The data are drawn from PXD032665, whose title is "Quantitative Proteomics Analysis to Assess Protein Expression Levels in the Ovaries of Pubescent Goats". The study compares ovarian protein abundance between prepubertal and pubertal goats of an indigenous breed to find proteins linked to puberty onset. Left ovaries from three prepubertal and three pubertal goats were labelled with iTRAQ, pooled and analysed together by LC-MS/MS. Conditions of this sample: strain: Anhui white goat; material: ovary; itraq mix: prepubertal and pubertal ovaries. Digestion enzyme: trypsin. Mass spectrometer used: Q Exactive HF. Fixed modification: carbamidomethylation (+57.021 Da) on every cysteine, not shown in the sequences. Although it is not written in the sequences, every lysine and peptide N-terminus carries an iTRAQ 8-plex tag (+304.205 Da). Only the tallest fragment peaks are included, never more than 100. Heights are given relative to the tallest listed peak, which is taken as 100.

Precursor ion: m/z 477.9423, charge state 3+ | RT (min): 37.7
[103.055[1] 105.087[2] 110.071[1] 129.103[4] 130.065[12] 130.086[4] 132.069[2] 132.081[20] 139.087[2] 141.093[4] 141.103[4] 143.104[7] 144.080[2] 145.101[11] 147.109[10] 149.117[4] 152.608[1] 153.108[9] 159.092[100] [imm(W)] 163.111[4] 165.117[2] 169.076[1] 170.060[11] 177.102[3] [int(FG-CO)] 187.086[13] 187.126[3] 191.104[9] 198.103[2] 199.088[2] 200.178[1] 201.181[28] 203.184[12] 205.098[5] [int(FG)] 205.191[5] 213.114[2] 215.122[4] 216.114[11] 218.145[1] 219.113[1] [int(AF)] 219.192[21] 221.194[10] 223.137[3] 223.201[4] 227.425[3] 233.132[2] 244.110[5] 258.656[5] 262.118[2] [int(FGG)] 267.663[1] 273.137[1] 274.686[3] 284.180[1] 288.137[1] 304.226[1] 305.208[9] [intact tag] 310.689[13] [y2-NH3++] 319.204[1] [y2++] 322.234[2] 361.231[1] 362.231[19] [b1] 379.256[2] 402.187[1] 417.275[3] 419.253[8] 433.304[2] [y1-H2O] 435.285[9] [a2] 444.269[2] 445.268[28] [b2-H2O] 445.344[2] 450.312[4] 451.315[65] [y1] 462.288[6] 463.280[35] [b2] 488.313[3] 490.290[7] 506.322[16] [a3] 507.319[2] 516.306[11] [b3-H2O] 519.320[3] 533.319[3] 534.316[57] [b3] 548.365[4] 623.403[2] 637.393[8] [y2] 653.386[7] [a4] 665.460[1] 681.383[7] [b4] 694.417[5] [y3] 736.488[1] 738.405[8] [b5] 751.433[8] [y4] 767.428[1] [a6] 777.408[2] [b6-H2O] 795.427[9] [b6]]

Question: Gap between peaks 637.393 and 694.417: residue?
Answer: Difference 57.024, in line with glycine (G) (residue mass 57.021).

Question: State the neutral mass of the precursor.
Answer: Multiplying (m/z − 1.00728) by 3 gives a neutral mass of 1430.805 Da.

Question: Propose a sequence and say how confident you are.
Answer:
1. GTAFGGWK | very strong